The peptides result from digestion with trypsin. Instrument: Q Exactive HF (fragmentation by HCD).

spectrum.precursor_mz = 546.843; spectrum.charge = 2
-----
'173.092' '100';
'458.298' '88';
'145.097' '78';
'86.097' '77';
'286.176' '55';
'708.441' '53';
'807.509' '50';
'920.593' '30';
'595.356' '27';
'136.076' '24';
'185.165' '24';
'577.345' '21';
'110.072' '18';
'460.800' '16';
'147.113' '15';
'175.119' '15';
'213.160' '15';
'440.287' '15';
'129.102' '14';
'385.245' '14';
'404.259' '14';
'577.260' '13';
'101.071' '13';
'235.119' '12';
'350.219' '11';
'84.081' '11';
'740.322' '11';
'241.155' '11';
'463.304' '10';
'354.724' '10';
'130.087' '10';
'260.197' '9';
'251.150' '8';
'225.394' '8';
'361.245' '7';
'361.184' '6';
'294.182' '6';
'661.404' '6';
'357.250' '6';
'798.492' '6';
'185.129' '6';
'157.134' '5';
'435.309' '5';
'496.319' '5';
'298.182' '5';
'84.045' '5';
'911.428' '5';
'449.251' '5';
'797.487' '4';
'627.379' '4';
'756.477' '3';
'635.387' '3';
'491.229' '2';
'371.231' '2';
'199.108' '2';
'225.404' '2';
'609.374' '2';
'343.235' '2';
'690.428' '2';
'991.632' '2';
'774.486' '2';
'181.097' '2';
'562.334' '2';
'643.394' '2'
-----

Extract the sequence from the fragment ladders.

The precursor ion (m/z 546.843, charge 2+) has a neutral mass of 1091.671 Da.

The y series goes from the C-terminus, and its starting value is water plus a proton (19.018):
y1 147.113: +128.095 = K
y2 260.197: +113.084 = L/I
y3 361.245: +101.048 = T
y4 458.298: +97.053 = P
y5 595.356: +137.058 = H
y6 708.441: +113.085 = L/I
y7 807.509: +99.068 = V
y8 920.593: +113.084 = L/I
y9 991.632: +71.039 = A
Difference between MH+ and the last y ion: 101.05 = T

For the b series, read from the N-terminus and start from a proton (1.007):
b2 173.092: +172.085 = a gap, perhaps A + T
b3 286.176: +113.084 = L/I
b4 385.245: +99.069 = V
b6 635.387: +250.142 = a gap, perhaps H + L/I

Assigned peptide TALVIHPTLK, theoretical mass 1091.670 Da. The steps do not tell L from I, so the letters chosen there are not shown by the ladders.

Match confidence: high
Annotated peaks:
84.081 → Imm-K-NH3
86.097 → Imm-L/I
110.072 → Imm-H
129.102 → y1-H2O
130.087 → y1-NH3
145.097 → a2
147.113 → y1
157.134 → internal AL-CO
173.092 → b2
181.097 → internal PT-H2O
185.129 → internal AL
185.165 → internal LV-CO
199.108 → internal PT
213.160 → internal LV
235.119 → internal HP
251.150 → internal IH
260.197 → y2
286.176 → b3
298.182 → y5^2
343.235 → y3-H2O
350.219 → internal VIH
354.724 → y6^2
357.250 → a4
361.245 → y3
385.245 → b4
404.259 → y7^2
440.287 → y4-H2O
449.251 → internal IHPT
458.298 → y4
460.800 → y8^2
463.304 → internal LVIH
496.319 → y9^2
577.345 → y5-H2O
595.356 → y5
635.387 → b6
690.428 → y6-H2O
708.441 → y6
807.509 → y7
920.593 → y8
991.632 → y9
Probable second peptide in the scan: KLGVQTVAVYSEADR (3+), giving y1 175.119, y3 361.184, y5 577.260, b6 627.379, y6 740.322, b8 797.487